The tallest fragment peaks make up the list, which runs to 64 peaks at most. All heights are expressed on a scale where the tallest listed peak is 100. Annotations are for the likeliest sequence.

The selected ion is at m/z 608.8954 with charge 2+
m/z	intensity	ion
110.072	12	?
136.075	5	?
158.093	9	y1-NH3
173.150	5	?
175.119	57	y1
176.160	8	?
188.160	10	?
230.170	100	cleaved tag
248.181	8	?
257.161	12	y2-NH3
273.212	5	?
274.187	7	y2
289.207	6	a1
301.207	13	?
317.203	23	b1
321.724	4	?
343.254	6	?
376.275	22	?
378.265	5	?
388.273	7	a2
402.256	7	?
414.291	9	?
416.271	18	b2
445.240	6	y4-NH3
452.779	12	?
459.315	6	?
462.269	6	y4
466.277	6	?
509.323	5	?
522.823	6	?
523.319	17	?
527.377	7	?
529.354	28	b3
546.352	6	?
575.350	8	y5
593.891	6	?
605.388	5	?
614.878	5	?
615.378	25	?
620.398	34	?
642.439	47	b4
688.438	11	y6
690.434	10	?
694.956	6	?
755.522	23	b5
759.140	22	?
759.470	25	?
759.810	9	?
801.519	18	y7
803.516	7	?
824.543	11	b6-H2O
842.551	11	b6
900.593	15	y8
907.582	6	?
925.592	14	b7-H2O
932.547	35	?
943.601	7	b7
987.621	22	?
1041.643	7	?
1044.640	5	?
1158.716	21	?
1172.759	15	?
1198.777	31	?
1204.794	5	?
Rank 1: [+229.1629]-SVILISTVR [confident]
Molecular formula: C52[13C]4H102N13[15N]O15
Error: +0.7 ppm
Share of listed intensity explained: 48%
Bonds covered: 8 of 8
Protein match: Helicase MOV-10 (MOV10, Q9HCE1)
Stretches of unproven order: none

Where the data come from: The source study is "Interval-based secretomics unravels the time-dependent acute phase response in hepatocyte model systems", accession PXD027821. Organism(s): Homo sapiens. Sample conditions: material: secretome (cell culture supernatant). The digesting enzyme was trypsin. The experiment used Q Exactive as its mass spectrometer.